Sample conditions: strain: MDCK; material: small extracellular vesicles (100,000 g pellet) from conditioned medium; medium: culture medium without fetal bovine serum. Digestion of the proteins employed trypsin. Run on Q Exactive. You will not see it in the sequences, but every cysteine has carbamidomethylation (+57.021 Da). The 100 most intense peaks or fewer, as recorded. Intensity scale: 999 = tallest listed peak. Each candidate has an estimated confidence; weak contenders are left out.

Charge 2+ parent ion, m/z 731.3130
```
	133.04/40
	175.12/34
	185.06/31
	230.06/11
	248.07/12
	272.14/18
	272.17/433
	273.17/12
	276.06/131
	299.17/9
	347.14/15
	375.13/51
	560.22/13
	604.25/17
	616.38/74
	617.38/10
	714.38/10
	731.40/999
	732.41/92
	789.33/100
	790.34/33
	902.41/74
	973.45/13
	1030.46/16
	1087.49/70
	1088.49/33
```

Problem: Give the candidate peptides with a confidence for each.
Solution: {"CDVGGALGQGCDPR": 0.99}

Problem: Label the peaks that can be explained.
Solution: 133.04 = a1, 175.12 = y1, 248.07 = a2, 272.17 = y2, 273.17 = y2 iso1, 276.06 = b2, 299.17 = internal LGQ, 347.14 = a3, 375.13 = b3, 560.22 = b6, 604.25 = y5, 789.33 = y7, 790.34 = y7 iso1, 902.41 = y8, 973.45 = y9, 1087.49 = y11, 1088.49 = y11 iso1